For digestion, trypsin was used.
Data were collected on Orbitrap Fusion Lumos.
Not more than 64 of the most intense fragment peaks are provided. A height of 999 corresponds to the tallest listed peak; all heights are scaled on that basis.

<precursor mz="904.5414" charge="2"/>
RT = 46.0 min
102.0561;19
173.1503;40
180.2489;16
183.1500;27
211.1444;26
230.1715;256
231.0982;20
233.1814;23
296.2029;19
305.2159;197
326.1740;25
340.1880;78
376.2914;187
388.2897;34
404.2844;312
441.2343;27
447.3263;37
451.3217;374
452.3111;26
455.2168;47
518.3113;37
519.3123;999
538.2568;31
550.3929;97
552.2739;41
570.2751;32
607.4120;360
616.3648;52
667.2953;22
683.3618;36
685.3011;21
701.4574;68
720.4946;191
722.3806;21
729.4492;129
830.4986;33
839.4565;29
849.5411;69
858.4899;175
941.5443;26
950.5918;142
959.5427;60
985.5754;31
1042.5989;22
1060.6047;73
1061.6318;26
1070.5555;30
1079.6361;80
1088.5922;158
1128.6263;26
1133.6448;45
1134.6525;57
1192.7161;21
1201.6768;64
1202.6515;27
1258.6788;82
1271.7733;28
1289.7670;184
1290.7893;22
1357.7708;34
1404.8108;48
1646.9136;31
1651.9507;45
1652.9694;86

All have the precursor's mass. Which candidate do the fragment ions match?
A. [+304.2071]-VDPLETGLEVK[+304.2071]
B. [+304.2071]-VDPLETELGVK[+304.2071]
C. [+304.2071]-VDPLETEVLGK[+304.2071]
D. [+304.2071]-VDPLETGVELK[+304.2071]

B; [+304.2071]-VDPLETELGVK[+304.2071].

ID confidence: confident
Fragment annotation:
- 102.0561: immonium E
- 183.1500: internal PL-CO
- 211.1444: internal PL
- 231.0982: internal ET
- 305.2159: cleaved tag
- 326.1740: internal DPL
- 340.1880: internal PLE
- 376.2914: a1
- 404.2844: b1
- 441.2343: internal PLET
- 451.3217: y1
- 455.2168: internal DPLE
- 519.3123: b2
- 550.3929: y2
- 607.4120: y3
- 616.3648: b3
- 683.3618: internal PLETEL
- 701.4574: a4
- 720.4946: y4
- 729.4492: b4
- 830.4986: a5
- 849.5411: y5
- 858.4899: b5
- 941.5443: b6-H2O
- 950.5918: y6
- 959.5427: b6
- 1061.6318: y7-H2O
- 1070.5555: b7-H2O
- 1079.6361: y7
- 1088.5922: b7
- 1192.7161: y8
- 1201.6768: b8
- 1258.6788: b9
- 1271.7733: y9-H2O
- 1289.7670: y9
- 1357.7708: b10
- 1404.8108: y10